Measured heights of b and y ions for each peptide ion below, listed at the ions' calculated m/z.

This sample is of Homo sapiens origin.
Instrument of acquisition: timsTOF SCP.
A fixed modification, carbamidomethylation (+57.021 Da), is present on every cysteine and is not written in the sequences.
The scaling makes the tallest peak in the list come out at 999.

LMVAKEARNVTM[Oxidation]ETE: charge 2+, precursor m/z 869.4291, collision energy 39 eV
245.132=418 [b2]
344.200=256 [b3]
378.151=999 [y3]
415.237=244 [b4]
543.332=128 [b5]
743.412=407 [b7]
899.513=128 [b8]
1066.483=325 [y9]

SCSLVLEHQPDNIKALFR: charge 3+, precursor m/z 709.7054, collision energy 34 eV
248.070=225 [b2]
317.705=891 [y5^2+]
322.187=591 [y2]
335.102=533 [b3]
431.269=658 [y7^2+]
435.271=366 [y3]
448.186=491 [b4]
506.309=999 [y4]
537.309=849 [y9^2+]
547.254=575 [b5]
601.338=433 [y10^2+]
634.404=849 [y5]
660.339=741 [b6]
669.867=575 [y11^2+]
734.389=991 [y12^2+]
747.488=575 [y6]
789.381=433 [b7]
790.931=500 [y13^2+]
811.404=350 [b14^2+]
840.465=416 [y14^2+]
861.531=466 [y7]
897.007=541 [y15^2+]
926.440=350 [b8]
940.523=666 [y16^2+]
976.557=333 [y8]
1020.538=333 [y17^2+]
1054.499=483 [b9]
1073.610=158 [y9]
1266.578=383 [b11]

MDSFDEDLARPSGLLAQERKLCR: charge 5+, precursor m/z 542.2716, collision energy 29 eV
247.075=617 [b2]
334.107=323 [b3]
335.150=274 [y2]
448.234=999 [y3]
530.788=823 [y8^2+]
576.329=441 [y4]
596.202=88 [b5]
715.898=920 [y12^2+]
732.430=196 [y5]
764.425=411 [y13^2+]
861.472=705 [y6]

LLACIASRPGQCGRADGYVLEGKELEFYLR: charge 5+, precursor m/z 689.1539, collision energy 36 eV
226.137=563 [y3^2+]
227.175=999 [b2]
443.252=255 [b8^2+]
451.266=372 [y3]
458.243=404 [b4]
520.289=542 [b10^2+]
577.814=648 [y9^2+]
598.335=500 [y4]
642.335=946 [y10^2+]
727.377=638 [y5]
729.396=521 [b7]
840.461=510 [y6]
892.438=680 [b17^2+]
915.967=712 [y15^2+]
951.486=223 [y16^2+]
969.504=648 [y7]
1154.620=531 [y9]

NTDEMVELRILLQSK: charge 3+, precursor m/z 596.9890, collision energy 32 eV
351.231=371 [y6^2+]
362.203=485 [y3]
460.167=651 [b4]
475.287=228 [y4]
485.824=411 [y8^2+]
550.345=314 [y9^2+]
588.372=160 [y5]
599.880=297 [y10^2+]
665.400=999 [y11^2+]
701.456=154 [y6]
729.921=485 [y12^2+]
778.411=342 [b13^2+]
787.435=285 [y13^2+]
837.958=468 [y14^2+]
857.557=223 [y7]
970.641=114 [y8]
1198.752=200 [y10]

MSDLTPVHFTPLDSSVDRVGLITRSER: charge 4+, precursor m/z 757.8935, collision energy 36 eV
334.107=394 [b3]
441.213=643 [b8^2+]
447.191=624 [b4]
515.804=490 [y9^2+]
548.238=999 [b5]
593.854=663 [y10^2+]
645.291=672 [b6]
744.360=442 [b7]
744.418=480 [y13^2+]
761.426=96 [y6]
787.934=432 [y14^2+]
845.448=317 [y15^2+]
874.510=528 [y7]
881.419=759 [b8]
950.516=365 [y17^2+]
1001.040=413 [y18^2+]
1143.104=346 [y20^2+]
1192.638=288 [y21^2+]

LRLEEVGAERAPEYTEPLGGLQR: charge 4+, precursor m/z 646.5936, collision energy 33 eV
237.145=111 [y4^2+]
270.192=59 [b2]
303.178=17 [y2]
321.184=163 [b5^2+]
322.198=119 [y6^2+]
370.719=146 [b6^2+]
370.724=441 [y7^2+]
399.229=104 [b7^2+]
416.262=98 [y3]
435.246=121 [y8^2+]
473.283=69 [y4]
499.269=63 [b9^2+]
512.319=128 [b4]
530.305=999 [y5]
577.320=134 [b10^2+]
612.838=171 [b11^2+]
641.362=132 [b5]
643.389=280 [y6]
661.365=40 [b12^2+]
725.886=123 [b13^2+]
740.430=257 [b6]
740.441=397 [y7]
793.918=127 [y14^2+]
797.452=178 [b7]
807.418=265 [b14^2+]
857.942=94 [b15^2+]
858.439=220 [y15^2+]
868.489=86 [b8]
869.484=46 [y8]
922.463=495 [b16^2+]
922.469=117 [y17^2+]
970.532=69 [y9]
997.531=104 [b9]

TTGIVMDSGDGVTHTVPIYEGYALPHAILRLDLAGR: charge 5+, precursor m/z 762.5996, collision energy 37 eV
260.124=304 [b3]
303.178=609 [y3]
373.208=428 [b4]
416.262=380 [y4]
472.277=380 [b5]
513.825=495 [y9^2+]
531.289=380 [y5]
549.343=638 [y10^2+]
617.873=780 [y11^2+]
644.373=105 [y6]
666.399=371 [y12^2+]
686.314=209 [b14^2+]
718.344=390 [b7]
722.941=999 [y13^2+]
758.460=628 [y14^2+]
839.991=495 [y15^2+]
868.502=580 [y16^2+]
933.023=561 [y17^2+]
1014.555=695 [y18^2+]
1026.642=238 [y9]
1331.791=200 [y12]